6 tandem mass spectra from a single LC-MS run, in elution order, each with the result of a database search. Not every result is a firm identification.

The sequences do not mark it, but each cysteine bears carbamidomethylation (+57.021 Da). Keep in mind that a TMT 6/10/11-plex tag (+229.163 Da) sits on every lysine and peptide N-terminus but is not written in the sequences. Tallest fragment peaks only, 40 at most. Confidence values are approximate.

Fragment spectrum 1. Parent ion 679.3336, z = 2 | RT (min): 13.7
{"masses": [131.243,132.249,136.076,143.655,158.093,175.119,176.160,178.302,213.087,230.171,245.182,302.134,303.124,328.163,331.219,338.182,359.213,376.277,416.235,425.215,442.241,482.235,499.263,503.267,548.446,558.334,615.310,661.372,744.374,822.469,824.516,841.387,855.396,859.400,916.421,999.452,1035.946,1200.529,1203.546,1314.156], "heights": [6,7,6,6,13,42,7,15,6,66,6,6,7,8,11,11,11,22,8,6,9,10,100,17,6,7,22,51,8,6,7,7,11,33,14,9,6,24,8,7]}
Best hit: EGSP[Oxidation]GADGPP[Oxidation]GR (75%)
Annotation: y1-17 at 158.093 | y1 at 175.119 | whole tag at 230.171 | y3-17 at 328.163 | a1 at 331.219 | b1 at 359.213 | b2 at 416.235 | y4-17 at 425.215 | y4 at 442.241 | y5-17 at 482.235 | y5 at 499.263 | b3 at 503.267 | b6 at 744.374 | b7-18 at 841.387 | y9 at 855.396 | b7 at 859.400 | b8 at 916.421 | y11 at 999.452

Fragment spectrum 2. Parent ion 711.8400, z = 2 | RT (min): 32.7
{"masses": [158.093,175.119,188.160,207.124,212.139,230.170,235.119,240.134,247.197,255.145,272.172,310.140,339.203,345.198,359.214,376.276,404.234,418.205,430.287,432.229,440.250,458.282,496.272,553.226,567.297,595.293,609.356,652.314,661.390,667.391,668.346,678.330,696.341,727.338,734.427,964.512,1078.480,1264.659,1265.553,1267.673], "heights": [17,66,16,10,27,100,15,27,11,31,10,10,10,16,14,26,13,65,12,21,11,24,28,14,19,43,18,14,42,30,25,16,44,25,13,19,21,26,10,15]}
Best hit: DSYTPPDQDR (99%)
Molecular formula: C57[13C]4H92N15[15N]O23; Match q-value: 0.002; Organism: Mus musculus; Cleavage: one end was not made by the enzyme
Annotation: y1-17 at 158.093 | y1 at 175.119 | whole tag at 230.170 | int. PPD at 310.140 | b1 at 345.198 | a2 at 404.234 | y3 at 418.205 | b2 at 432.229 | int. PPDQD at 553.226 | a3 at 567.297 | b3 at 595.293 | a4 at 668.346 | b4-18 at 678.330 | b4 at 696.341 | y6 at 727.338 | y9 at 1078.480

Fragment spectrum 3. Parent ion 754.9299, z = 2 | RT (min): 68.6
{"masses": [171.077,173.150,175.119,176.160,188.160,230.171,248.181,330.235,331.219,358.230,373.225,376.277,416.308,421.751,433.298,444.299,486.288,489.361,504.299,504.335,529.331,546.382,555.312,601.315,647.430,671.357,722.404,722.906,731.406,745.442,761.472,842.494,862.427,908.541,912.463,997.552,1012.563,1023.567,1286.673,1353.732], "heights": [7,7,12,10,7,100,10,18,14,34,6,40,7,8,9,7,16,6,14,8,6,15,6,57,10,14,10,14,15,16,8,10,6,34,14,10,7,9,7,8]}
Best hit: QQN[Deamidated]FNTGIK (99%)
Molecular formula: C61[13C]8H111N15[15N]2O20; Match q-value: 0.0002; Organism: Mus musculus
Annotation: whole tag at 230.171 | a1 at 330.235 | b1 at 358.230 | y1 at 376.277 | b2 at 486.288 | y2 at 489.361 | y3 at 546.382 | b3 at 601.315 | y4 at 647.430 | y5 at 761.472 | b5 at 862.427 | y6 at 908.541 | y7 at 1023.567

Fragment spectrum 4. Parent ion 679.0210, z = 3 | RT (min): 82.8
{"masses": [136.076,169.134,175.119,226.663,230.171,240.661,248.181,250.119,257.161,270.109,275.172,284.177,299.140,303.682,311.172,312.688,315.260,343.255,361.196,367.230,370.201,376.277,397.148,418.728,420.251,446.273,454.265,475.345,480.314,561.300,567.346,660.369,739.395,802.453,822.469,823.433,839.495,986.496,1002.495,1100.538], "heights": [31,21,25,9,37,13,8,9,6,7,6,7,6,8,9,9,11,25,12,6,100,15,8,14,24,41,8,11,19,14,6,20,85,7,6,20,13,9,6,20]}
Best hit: IHSGDPVNYYVDTAVR (99%)
Molecular formula: C88[13C]4H140N23[15N]O28; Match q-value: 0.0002; Organism: Mus musculus; Cleavage: one end was not made by the enzyme
Annotation: immonium Y at 136.076 | y1 at 175.119 | whole tag at 230.171 | b2^2 at 240.661 | y2-17 at 257.161 | int. GDP at 270.109 | b3-18^2 at 275.172 | b3^2 at 284.177 | b4-18^2 at 303.682 | int. PVN at 311.172 | b4^2 at 312.688 | a1 at 315.260 | b1 at 343.255 | b5-18^2 at 361.196 | b5^2 at 370.201 | int. HSGD at 397.148 | b6^2 at 418.728 | y4 at 446.273 | b2 at 480.314 | y5 at 561.300 | b3 at 567.346 | y6 at 660.369 | b5 at 739.395 | y7 at 823.433 | y8 at 986.496 | y9 at 1100.538

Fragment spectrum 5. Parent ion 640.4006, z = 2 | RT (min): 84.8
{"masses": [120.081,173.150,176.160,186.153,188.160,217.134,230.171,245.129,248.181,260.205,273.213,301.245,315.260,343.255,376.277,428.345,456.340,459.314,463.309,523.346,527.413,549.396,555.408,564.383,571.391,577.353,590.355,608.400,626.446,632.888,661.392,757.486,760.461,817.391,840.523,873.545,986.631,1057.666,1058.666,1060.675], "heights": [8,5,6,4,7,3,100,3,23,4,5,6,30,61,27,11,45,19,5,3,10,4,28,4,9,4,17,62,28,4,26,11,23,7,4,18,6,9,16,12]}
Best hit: LIVAMM[Oxidation]K (95%)
Molecular formula: C52[13C]8H108N10[15N]2O13S2; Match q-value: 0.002; Organism: Mus musculus
Annotation: whole tag at 230.171 | a1 at 315.260 | b1 at 343.255 | y1 at 376.277 | a2 at 428.345 | b2 at 456.340 | y2-64 at 459.314 | a3 at 527.413 | b3 at 555.408 | y3-64 at 590.355 | parent-64^2 at 608.400 | b4 at 626.446 | y4-64 at 661.392 | b5 at 757.486 | y5-64 at 760.461 | b6-64 at 840.523 | y6-64 at 873.545

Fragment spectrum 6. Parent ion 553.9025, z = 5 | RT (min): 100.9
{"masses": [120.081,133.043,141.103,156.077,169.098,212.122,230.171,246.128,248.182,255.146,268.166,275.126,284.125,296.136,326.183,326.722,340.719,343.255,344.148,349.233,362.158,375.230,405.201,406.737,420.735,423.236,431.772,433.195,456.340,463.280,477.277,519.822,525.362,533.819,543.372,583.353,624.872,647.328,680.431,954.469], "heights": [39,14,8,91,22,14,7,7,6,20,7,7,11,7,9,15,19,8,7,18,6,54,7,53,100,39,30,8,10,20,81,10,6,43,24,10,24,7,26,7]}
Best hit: LLSHCLLVTLASHHPADFTPAVH (99%)
Molecular formula: C123[13C]4H198N33[15N]O33S; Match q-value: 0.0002; Cleavage: one end was not made by the enzyme
Annotation: immonium F at 120.081 | immonium C(cam) at 133.043 | int. PA-28 at 141.103 | y1 at 156.077 | int. PA at 169.098 | y4^2 at 212.122 | whole tag at 230.171 | y2 at 255.146 | int. PAV at 268.166 | int. HH at 275.126 | int. PAD at 284.125 | int. ASH at 296.136 | y3 at 326.183 | b4^2 at 340.719 | b1 at 343.255 | int. SHH-18 at 344.148 | int. SHH at 362.158 | b5^2 at 420.735 | y4 at 423.236 | int. ASHH at 433.195 | b2 at 456.340 | b6^2 at 477.277 | b3-18 at 525.362 | b7^2 at 533.819 | b3 at 543.372 | b8^2 at 583.353 | b9-18^2 at 624.872 | b4 at 680.431 | y9 at 954.469

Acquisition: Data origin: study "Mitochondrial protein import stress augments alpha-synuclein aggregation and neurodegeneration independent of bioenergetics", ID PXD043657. Source organism: Mus musculus. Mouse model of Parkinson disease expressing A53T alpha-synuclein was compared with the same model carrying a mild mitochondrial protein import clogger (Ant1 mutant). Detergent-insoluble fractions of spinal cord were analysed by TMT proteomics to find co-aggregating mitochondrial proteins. Recorded for this sample: material: spinal cord, Triton X-100 insoluble fraction; extract: 0.5% Triton X-100 insoluble fraction. Protein cleavage by trypsin. Tandem mass spectra were obtained on Orbitrap Fusion Lumos.